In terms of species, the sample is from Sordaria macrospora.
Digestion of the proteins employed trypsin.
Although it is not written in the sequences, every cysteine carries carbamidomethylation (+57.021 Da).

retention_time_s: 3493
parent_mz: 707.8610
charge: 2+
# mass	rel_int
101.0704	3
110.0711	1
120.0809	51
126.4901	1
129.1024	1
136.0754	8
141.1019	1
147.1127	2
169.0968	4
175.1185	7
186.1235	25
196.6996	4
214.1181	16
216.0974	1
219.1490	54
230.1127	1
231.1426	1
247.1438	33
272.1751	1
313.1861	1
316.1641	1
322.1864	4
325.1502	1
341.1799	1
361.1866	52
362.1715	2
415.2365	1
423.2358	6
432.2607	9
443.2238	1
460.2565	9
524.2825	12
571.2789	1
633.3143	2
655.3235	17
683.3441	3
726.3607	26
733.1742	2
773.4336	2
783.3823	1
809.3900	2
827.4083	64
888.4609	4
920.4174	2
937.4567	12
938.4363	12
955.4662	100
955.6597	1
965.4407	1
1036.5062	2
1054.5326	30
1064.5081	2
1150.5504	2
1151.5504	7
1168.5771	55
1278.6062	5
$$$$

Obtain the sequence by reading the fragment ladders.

The precursor m/z of 707.8610 at charge 2+ translates to a neutral mass of 1413.707 Da.

y series read C-terminus first; origin at water plus a proton (19.018):
y1 175.1185: +156.1007 = R
y2 322.1864: +147.0679 = F
y3 423.2358: +101.0494 = T
y4 524.2825: +101.0467 = T
y5 655.3235: +131.0410 = M
y6 726.3607: +71.0372 = A
y7 827.4083: +101.0476 = T
y8 955.4662: +128.0579 = Q
y9 1054.5326: +99.0664 = V
y10 1168.5771: +114.0445 = N
End of the y ladder to MH+: 246.14 = a gap that may be F + V (this step gives no order)

In the b series, reading runs from the N-terminus and begins at a proton (1.007):
b2 247.1438: +246.1365 = a gap that may be F + V (this step gives no order)
b3 361.1866: +114.0428 = N
b4 460.2565: +99.0699 = V

Combined: <246.1365>NVQTAMTTFR. These steps give only the mass of each gap.

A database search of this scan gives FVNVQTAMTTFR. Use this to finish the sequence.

246.1365: FV, 246.137 by calculation
Peptide mass: 1413.707 Da (calculated).

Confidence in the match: near certain
Identified fragments:
101.0704 → imm Q
120.0809 → imm F
175.1185 → y1
186.1235 → int. VN-CO
214.1181 → int. VN
219.1490 → a2
230.1127 → int. QT
247.1438 → b2
313.1861 → int. VNV
322.1864 → y2
361.1866 → b3
423.2358 → y3
432.2607 → a4
443.2238 → b4-NH3
460.2565 → b4
524.2825 → y4
655.3235 → y5
726.3607 → y6
809.3900 → y7-H2O
827.4083 → y7
937.4567 → y8-H2O
938.4363 → y8-NH3
955.4662 → y8
1054.5326 → y9
1151.5504 → y10-NH3
1168.5771 → y10